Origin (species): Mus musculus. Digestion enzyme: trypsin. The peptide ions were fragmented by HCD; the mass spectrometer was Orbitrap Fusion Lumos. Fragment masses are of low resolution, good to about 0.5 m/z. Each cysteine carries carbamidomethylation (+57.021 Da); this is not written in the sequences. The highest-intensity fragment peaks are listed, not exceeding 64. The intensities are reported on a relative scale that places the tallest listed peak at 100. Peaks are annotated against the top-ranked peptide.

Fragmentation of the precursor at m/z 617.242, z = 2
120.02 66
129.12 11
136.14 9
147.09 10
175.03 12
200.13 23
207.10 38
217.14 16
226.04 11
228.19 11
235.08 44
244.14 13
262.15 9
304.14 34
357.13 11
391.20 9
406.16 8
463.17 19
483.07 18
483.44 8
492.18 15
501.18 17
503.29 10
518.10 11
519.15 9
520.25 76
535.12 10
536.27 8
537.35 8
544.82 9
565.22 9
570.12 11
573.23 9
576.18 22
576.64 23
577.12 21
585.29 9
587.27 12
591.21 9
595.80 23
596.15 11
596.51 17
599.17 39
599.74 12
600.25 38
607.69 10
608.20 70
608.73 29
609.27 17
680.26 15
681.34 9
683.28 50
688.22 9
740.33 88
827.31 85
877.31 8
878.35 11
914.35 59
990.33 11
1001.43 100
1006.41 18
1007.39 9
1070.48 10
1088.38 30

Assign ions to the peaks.
740.33 (b6) | 827.31 (y7) | 608.20 (p-H2O++) | 680.26 (y6) | 244.14 (b2) | 990.33 (y8) | 226.04 (b2-H2O) | 129.12 (y1-H2O) | 147.09 (y1) | 136.14 (immonium Y) | 565.22 (y5) | 681.34 (y6 M+1)

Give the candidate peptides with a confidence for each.
QDYM[+15.9949]DAM[+15.9949]AEK
Probability: 0.98

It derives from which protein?
PRKR-interacting protein 1 (Prkrip1, Q9CWV6), residues 93 to 102.